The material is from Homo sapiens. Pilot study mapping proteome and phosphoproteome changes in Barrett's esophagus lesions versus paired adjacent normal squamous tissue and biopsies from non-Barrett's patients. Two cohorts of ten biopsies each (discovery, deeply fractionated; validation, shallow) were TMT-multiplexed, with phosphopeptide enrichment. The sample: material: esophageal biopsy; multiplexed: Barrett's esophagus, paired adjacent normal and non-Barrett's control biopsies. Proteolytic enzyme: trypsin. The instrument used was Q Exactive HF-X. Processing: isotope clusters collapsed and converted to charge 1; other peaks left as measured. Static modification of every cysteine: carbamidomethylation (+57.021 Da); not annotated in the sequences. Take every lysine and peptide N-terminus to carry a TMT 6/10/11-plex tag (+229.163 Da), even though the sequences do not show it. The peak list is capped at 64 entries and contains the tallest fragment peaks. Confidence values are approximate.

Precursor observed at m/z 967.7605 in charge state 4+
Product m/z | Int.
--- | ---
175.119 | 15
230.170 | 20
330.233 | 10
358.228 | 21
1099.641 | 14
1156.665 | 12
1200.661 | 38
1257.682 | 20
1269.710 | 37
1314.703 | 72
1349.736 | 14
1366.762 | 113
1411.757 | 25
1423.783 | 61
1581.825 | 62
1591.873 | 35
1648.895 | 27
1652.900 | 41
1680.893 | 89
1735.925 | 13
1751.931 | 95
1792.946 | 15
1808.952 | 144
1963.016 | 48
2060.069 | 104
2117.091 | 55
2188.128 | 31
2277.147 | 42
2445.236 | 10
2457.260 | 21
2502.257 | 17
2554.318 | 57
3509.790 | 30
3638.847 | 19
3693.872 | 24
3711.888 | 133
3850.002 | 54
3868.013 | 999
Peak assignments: 175.119: y1 +R | 1099.641: y8 | 1156.665: y9 +G | 1269.710: y10 +P[Oxidation] | 1366.762: y11 +P | 1423.783: y12 +G | 1591.873: y14 +PA | 1648.895: y15 +G | 1735.925: y16 +S | 1792.946: y17 +G | 1963.016: y19 +P[Oxidation]G | 2060.069: y20 +P | 2117.091: y21 +G | 2188.128: y22 +A | 2457.260: y25 +P[Oxidation]GV | 2554.318: y26 +P | 358.228: b2 +GA | 1200.661: b8 | 1257.682: b9 +G | 1314.703: b10 +G | 1411.757: b11 +P | 1581.825: b13 +P[Oxidation]G | 1680.893: b14 +V | 1751.931: b15 +A | 1808.952: b16 +G | 2277.147: b22 | 2445.236: b24 +PA | 2502.257: b25 +G | 3693.872: b35 | 1349.736: y11-NH3 | 330.233: a2 | 1652.900: a14 | 3868.013: p | 230.170: tag ion
Call: GAP[Oxidation]GEKGEGGPP[Oxidation]GVAGPP[Oxidation]GGSGPAGPP[Oxidation]GPQGVKGER
Confidence in the match: 70%
Next best: none of these - 30%